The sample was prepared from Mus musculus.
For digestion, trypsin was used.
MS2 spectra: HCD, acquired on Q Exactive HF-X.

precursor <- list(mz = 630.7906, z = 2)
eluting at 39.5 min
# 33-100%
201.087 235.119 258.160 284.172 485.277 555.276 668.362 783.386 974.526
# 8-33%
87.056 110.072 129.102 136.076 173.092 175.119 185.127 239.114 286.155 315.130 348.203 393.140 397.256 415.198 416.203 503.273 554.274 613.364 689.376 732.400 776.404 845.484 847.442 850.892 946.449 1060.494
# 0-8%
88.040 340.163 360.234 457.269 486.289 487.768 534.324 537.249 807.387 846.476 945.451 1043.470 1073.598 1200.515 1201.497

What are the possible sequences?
{"AENYDISPADR(+10)": "99%"}

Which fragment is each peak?
87.056 [imm. N], 88.040 [imm. D], 136.076 [imm. Y], 173.092 [a2], 185.127 [y1], 201.087 [b2], 315.130 [b3], 393.140 [internal NYD], 555.276 [y5], 668.362 [y6], 783.386 [y7], 946.449 [y8], 1043.470 [y9-NH3], 1060.494 [y9]

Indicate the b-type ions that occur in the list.
b2 and b3.

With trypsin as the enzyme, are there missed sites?
None were missed.

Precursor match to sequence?
From the calculated m/z, 630.7902, an error of +0.7 ppm follows.